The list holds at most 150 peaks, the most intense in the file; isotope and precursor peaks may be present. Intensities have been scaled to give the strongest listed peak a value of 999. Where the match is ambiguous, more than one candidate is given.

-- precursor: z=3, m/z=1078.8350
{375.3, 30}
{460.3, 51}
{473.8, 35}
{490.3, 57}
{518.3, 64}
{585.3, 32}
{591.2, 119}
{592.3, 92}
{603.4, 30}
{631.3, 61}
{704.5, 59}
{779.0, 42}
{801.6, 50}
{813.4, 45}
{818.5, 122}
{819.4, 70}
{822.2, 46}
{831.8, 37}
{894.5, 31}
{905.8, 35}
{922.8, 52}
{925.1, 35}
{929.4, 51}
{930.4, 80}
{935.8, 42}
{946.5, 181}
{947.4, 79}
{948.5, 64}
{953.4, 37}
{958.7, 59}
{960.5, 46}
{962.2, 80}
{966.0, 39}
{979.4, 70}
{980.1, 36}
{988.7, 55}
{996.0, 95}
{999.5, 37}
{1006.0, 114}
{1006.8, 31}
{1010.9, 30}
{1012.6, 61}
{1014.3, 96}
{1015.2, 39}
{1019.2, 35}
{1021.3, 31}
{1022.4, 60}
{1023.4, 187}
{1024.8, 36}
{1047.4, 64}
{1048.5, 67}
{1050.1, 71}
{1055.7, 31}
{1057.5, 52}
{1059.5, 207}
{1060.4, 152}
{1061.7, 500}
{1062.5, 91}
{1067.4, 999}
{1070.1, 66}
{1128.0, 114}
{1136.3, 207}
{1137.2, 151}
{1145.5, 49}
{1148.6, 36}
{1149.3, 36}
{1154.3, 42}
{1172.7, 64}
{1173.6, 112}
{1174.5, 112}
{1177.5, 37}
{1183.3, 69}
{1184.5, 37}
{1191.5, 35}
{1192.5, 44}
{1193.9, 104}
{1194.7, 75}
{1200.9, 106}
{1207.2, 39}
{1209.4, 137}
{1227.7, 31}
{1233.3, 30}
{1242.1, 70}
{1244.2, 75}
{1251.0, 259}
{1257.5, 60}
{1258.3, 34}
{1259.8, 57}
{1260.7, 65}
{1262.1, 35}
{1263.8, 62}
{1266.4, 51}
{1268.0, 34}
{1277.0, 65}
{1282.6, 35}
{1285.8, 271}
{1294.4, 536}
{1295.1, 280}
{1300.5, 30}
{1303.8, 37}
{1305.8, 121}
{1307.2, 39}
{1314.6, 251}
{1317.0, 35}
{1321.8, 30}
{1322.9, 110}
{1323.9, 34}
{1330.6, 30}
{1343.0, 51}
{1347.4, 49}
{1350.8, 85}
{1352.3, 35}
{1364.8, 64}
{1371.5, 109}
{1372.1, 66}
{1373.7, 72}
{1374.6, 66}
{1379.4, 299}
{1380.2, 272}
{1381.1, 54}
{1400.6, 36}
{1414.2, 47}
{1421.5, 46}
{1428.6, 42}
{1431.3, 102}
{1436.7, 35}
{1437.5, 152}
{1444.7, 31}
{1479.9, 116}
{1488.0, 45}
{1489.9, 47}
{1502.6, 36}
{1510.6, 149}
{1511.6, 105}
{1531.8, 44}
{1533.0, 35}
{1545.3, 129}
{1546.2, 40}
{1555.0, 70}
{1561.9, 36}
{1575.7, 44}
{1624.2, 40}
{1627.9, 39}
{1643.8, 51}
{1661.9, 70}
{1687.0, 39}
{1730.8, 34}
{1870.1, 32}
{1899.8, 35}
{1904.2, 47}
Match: QSFDGISNDNLSSHASSNGGSLLQNITDNNK [very high]
Formula: C131H208N42O54
Calculated mass: 3233.4821 Da
Explained intensity: 28%
Measured neutral mass: 3233.483 Da
Order not shown by the fragments: Q1-S2, F3-D4, D9-L11, S12-H14, S16-N18, N29-K31
Identified fragments:
1294.4,y25++
1379.4,y27++
1251.0,y24++
1059.5,y9
1136.3,y22++ or b23-H2O++
1023.4,b21-H2O++ or b21-NH3++
946.5,y8
1510.6,y29++
1209.4,b24++
818.5,y7
591.2,y5
1173.6,b11-H2O
1174.5,b11-NH3
1322.9,b26++
1193.9,y23++
1350.8,y26++
1373.7,y13
819.4,y7 iso1
1661.9,y16
1374.6,y13 iso1
1172.7,y10
704.5,y6
490.3,y4
1259.8,y11
1502.6,b14
1191.5,b11
375.3,y3

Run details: Species in the dataset: Bathymodiolus thermophilus and Bathymodiolus azoricus. Sample details: material: gill tissue. The sample was digested using trypsin. The fragment scans are low resolution (about ±0.5 m/z).